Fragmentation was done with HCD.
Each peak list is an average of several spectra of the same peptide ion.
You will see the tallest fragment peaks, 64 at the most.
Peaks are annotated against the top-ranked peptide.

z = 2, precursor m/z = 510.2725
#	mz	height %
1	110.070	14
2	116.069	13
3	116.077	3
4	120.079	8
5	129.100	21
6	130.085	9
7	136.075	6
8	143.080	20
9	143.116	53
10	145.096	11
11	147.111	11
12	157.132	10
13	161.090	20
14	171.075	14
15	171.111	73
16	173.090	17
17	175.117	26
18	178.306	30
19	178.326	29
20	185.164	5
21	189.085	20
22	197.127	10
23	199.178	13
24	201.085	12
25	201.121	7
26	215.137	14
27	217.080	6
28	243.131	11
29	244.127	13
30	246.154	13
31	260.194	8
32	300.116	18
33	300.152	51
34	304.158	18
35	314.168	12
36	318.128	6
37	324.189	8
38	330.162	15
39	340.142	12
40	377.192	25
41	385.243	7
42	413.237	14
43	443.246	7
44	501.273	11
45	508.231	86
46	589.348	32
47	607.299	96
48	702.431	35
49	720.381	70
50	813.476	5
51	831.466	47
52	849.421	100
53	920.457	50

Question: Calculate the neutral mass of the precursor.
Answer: It comes to 1018.530 Da, via (m/z − 1.00728) × 2.

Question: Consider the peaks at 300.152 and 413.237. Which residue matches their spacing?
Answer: Measured gap 113.085 versus residue mass 113.084: a match to leucine or isoleucine (L/I).

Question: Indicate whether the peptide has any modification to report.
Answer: None.

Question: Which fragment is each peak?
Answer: 143.116 (a2), 171.111 (b2), 173.090 (AE-CO internal), 175.117 (y1), 201.085 (AE internal), 215.137 (EL-CO internal), 243.131 (EL internal), 246.154 (y2), 300.152 (b3), 314.168 (AEL internal), 377.192 (y3), 385.243 (a4), 413.237 (b4), 508.231 (y4), 607.299 (y5), 720.381 (y6), 849.421 (y7), 920.457 (y8)

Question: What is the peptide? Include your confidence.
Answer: {"VAELVMMAR": "99%"}

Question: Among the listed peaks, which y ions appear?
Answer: y1, y2, y3, y4, y5, y6, y7 and y8.

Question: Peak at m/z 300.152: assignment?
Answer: m/z 300.152 represents b3, namely the first 3 residues (VAE), charge 1+.

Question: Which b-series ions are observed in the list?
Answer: b2, b3 and b4.

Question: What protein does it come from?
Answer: Multifunctional conjugation protein TraI (traI, P14565), residues 449 to 457.